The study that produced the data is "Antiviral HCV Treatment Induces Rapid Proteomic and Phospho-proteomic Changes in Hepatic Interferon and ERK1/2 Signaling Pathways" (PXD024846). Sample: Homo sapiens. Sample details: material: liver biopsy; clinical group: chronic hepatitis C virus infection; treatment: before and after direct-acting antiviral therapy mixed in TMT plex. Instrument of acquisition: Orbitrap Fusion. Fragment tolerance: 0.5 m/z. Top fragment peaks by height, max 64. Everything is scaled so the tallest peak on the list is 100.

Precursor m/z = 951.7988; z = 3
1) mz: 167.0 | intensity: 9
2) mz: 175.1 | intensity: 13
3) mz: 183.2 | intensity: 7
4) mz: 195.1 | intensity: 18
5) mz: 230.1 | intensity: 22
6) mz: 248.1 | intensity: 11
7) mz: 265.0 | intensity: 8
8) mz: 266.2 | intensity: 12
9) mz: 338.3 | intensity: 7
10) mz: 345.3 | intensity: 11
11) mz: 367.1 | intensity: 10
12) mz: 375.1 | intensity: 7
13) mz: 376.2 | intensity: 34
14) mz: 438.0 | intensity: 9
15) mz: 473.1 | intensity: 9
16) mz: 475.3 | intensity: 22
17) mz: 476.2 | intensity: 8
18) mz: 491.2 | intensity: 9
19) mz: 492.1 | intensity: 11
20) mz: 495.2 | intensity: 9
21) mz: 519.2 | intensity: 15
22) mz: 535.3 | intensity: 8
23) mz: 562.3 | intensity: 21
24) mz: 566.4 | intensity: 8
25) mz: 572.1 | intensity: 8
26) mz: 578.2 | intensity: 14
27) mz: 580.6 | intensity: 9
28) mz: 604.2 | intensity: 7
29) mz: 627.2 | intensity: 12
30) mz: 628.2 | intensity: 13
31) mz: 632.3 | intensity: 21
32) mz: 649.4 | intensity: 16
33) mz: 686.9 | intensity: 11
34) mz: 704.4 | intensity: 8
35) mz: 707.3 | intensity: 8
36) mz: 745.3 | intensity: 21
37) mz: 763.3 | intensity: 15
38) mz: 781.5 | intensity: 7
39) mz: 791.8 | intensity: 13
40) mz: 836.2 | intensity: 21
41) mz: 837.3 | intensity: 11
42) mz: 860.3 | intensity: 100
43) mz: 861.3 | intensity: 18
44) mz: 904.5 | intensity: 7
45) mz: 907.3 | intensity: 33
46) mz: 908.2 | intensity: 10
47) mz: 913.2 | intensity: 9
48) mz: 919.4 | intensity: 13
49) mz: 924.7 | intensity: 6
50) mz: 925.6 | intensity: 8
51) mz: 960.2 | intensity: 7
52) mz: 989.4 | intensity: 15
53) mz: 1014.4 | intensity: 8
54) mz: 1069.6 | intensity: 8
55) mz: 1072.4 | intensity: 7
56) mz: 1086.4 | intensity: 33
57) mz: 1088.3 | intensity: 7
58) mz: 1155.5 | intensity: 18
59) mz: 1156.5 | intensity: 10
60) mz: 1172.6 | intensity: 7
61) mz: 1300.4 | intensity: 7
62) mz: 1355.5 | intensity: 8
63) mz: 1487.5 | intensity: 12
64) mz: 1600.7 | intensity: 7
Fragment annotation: 376.2 [y1], 475.3 [y2], 562.3 [y3], 649.4 [y4], 763.3 [y5], 989.4 [y7], 495.2 [y7²⁺], 1156.5 [y8], 627.2 [y9²⁺], 519.2 [b3], 632.3 [b4], 745.3 [b5], 860.3 [b6], 1014.4 [b8], 686.9 [b11²⁺], 1487.5 [b12], 1600.7 [b13], 1155.5 [y9-H3PO4], 578.2 [y9-H3PO4²⁺], 1355.5 [b11-NH3], 791.8 [b13-H2O²⁺], 491.2 [a3], 604.2 [a4], 919.4 [precursor-H3PO4³⁺], 476.2 [y2 isotope], 861.3 [b6 isotope]
Candidates, best first:
* (tmt)-DSSIIDPGTEQDLPS(ph)PENSSVK(tmt) (confidence 99%)
Modifications: a TMT 6/10/11-plex tag on the N-terminus, phosphorylation on S15 and a TMT 6/10/11-plex tag on K22
Matched intensity: 53%
Bonds covered: 15 of 21
Protein: Ubiquitin carboxyl-terminal hydrolase 34 (USP34, Q70CQ2)
Residues the ladder does not order: D1-S3, P7-G8, T9-Q11, P16-E17